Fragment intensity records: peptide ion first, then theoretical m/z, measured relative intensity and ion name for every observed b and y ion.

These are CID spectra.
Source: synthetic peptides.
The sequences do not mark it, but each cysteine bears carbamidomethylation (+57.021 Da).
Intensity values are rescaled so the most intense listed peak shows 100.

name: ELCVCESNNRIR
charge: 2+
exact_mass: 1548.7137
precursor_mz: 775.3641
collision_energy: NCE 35
moz: [288.203, 380.215, 403.165, 444.304, 444.736, 502.233, 524.751, 558.347, 574.285, 631.766, 654.301, 662.264, 672.390, 710.843, 759.422, 791.306, 888.465, 1048.495, 1147.564, 1262.525, 1375.609]
h: [6, 5, 12, 2, 2, 3, 5, 4, 9, 1, 15, 2, 3, 100, 28, 2, 4, 6, 2, 11, 16]
ion: ["y2", "y6^2+", "b3", "y3", "y7^2+", "b4", "y8^2+", "y4", "y9^2+", "b10^2+", "y10^2+", "b5", "y5", "y11^2+", "y6", "b6", "y7", "y8", "y9", "b10", "b11"]

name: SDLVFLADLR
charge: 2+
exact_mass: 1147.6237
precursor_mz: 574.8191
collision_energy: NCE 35
moz: [175.119, 203.066, 288.203, 316.150, 403.230, 415.219, 417.248, 474.267, 531.303, 562.287, 587.351, 675.371, 734.420, 746.408, 833.488, 861.435, 946.572, 974.519]
h: [2, 2, 12, 28, 21, 37, 1, 38, 3, 19, 27, 24, 100, 18, 20, 5, 6, 5]
ion: ["y1", "b2", "y2", "b3", "y3", "b4", "y7^2+", "y4", "y9^2+", "b5", "y5", "b6", "y6", "b7", "y7", "b8", "y8", "b9"]

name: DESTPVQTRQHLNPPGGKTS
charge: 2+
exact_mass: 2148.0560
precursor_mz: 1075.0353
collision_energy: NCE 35
moz: [546.288, 643.341, 753.868, 757.336, 760.900, 802.395, 850.921, 858.961, 870.468, 879.432, 907.943, 909.484, 953.000, 971.990, 1007.527, 1014.485, 1017.522, 1022.514, 1135.585, 1142.544, 1279.603, 1291.687, 1392.687, 1506.729, 1520.793, 1603.782, 1716.914]
h: [9, 92, 2, 12, 2, 2, 3, 15, 6, 2, 3, 5, 18, 11, 6, 7, 40, 4, 1, 5, 9, 4, 34, 100, 2, 4, 3]
ion: ["y6", "y7", "b13^2+", "b7", "y14^2+", "b14^2+", "b15^2+", "y16^2+", "y9", "b16^2+", "b17^2+", "y17^2+", "y18^2+", "b18^2+", "y10", "b9", "y19^2+", "b19^2+", "y11", "b10", "b11", "y12", "b12", "b13", "y14", "b14", "y16"]

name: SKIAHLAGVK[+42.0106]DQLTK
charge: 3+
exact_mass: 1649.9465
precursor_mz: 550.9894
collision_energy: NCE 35
moz: [216.134, 248.160, 269.161, 325.703, 329.218, 361.245, 387.721, 389.732, 400.255, 437.256, 439.266, 465.766, 489.303, 501.285, 524.319, 537.314, 581.833, 604.330, 626.356, 645.862, 650.398, 661.875, 702.404, 718.417, 721.436, 752.928, 774.436, 778.457, 782.464, 873.504, 877.525, 930.525, 1001.563, 1114.647]
h: [11, 8, 2, 8, 5, 26, 15, 8, 5, 9, 29, 13, 14, 16, 30, 24, 18, 34, 22, 7, 10, 33, 16, 100, 11, 20, 52, 7, 1, 7, 9, 43, 19, 5]
ion: ["b2", "y2", "b5^2+", "b6^2+", "b3", "y3", "y6^2+", "b8^2+", "b4", "y7^2+", "b9^2+", "y8^2+", "y4", "y9^2+", "b10^2+", "b5", "b11^2+", "y5", "y11^2+", "b12^2+", "b6", "y12^2+", "b13^2+", "y13^2+", "b7", "b14^2+", "y6", "b8", "y14^2+", "y7", "b9", "y8", "y9", "y10"]

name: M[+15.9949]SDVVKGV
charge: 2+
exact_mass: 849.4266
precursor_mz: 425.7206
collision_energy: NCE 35
moz: [175.108, 235.075, 303.203, 308.687, 350.102, 352.203, 367.181, 402.271, 449.170, 501.340, 548.238, 616.366, 676.333, 703.398, 733.355]
h: [23, 47, 73, 3, 37, 20, 20, 100, 37, 37, 50, 70, 13, 37, 13]
ion: ["y2", "b2", "y3", "y6^2+", "b3", "y7^2+", "b7^2+", "y4", "b4", "y5", "b5", "y6", "b6", "y7", "b7"]

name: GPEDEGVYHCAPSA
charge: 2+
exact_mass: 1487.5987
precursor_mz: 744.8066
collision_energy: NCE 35
moz: [274.140, 284.124, 345.177, 399.151, 403.169, 452.703, 481.213, 505.208, 528.194, 545.735, 572.722, 585.215, 603.248, 608.240, 642.266, 656.767, 667.770, 684.284, 700.283, 716.296, 805.330, 847.347, 904.398, 961.420, 984.406, 1090.462, 1144.436, 1205.489, 1215.474, 1334.532]
h: [28, 4, 4, 7, 2, 4, 1, 7, 9, 2, 5, 3, 4, 9, 20, 14, 5, 16, 31, 29, 27, 7, 6, 19, 12, 12, 9, 10, 100, 1]
ion: ["y3", "b3", "y4", "b4", "y7^2+", "y8^2+", "y9^2+", "y5", "b5", "y10^2+", "b10^2+", "b6", "y11^2+", "b11^2+", "y6", "b12^2+", "y12^2+", "b7", "b13^2+", "y13^2+", "y7", "b8", "y8", "y9", "b9", "y10", "b10", "y11", "b11", "y12"]

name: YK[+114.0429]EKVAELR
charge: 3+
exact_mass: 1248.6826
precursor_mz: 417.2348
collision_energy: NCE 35
moz: [136.074, 175.119, 244.645, 288.203, 294.179, 332.177, 358.227, 381.711, 406.208, 422.748, 481.751, 488.283, 535.251, 538.293, 543.817, 587.351, 663.346, 762.414]
h: [4, 4, 3, 29, 9, 5, 5, 23, 100, 16, 5, 46, 6, 1, 8, 10, 7, 2]
ion: ["immonium Y", "y1", "y4^2+", "y2", "y5^2+", "b4^2+", "y6^2+", "b5^2+", "b2", "y7^2+", "b7^2+", "y4", "b3", "b8^2+", "y8^2+", "y5", "b4", "b5"]

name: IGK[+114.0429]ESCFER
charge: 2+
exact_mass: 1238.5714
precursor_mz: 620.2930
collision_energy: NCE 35
moz: [304.162, 395.182, 413.251, 414.171, 451.230, 533.237, 535.240, 542.293, 563.751, 611.261, 629.325, 698.293, 789.356, 827.335, 936.424, 1065.467, 1069.473, 1126.495]
h: [6, 2, 41, 7, 14, 1, 100, 26, 98, 67, 3, 63, 6, 76, 5, 9, 3, 7]
ion: ["y2", "b6^2+", "b3", "y6^2+", "y3", "b8^2+", "y7^2+", "b4", "y8^2+", "y4", "b5", "y5", "b6", "y6", "b7", "b8", "y7", "y8"]